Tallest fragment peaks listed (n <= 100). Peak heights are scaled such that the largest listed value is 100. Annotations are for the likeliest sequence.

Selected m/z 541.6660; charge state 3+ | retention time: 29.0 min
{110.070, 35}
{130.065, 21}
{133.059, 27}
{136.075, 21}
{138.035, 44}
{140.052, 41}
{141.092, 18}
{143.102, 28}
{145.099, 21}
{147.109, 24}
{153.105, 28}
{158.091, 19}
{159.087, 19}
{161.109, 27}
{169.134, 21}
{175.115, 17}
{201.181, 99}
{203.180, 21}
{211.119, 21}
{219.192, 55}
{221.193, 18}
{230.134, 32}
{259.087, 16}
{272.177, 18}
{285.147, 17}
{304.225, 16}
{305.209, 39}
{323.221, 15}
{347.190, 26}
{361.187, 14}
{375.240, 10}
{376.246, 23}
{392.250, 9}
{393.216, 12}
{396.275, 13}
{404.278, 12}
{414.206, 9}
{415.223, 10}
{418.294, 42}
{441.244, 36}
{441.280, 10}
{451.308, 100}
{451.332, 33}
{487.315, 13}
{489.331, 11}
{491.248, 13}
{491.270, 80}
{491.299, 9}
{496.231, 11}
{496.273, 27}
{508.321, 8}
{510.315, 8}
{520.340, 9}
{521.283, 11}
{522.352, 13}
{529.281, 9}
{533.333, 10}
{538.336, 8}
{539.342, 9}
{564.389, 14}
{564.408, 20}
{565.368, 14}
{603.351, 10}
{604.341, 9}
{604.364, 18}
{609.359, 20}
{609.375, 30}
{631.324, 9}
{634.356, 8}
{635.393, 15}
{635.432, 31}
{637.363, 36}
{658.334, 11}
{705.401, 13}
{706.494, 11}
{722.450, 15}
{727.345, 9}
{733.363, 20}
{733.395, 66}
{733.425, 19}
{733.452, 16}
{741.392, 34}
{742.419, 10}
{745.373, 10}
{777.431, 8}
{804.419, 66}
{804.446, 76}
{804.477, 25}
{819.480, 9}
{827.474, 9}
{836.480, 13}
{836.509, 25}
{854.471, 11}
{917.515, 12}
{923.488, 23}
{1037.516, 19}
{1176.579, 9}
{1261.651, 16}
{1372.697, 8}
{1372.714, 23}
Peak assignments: 451.308 y1 +K[+304.2054], 564.408 y2 +I, 635.432 y3 +A, 510.315 y7++, 376.246 b1 +[+304.2054]-A, 491.270 b2 +D, 604.364 b3 +L, 733.395 b4 +E, 804.446 b5 +A, 917.515 b6 +I, 705.401 a4, 305.209 cleaved tag
Proposed peptide: [+304.2054]-ADLEAIAAIK[+304.2054], 99%
Molecular formula: C59[13C]14H127N17[15N]2O21; Monoisotopic mass: 1621.9864 Da; Share of listed intensity explained: 22%; Bonds covered: 9 of 9; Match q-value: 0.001; Observed mass: 1621.976 Da

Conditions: The origin of the sample is Arachis hypogaea. The sample: run type: fraction series; material: shell; extract: high-pH reversed-phase peptide fraction; itraq channels: mixed treatment conditions. The proteins were cleaved with trypsin. Tandem mass spectra were obtained on TripleTOF 5600.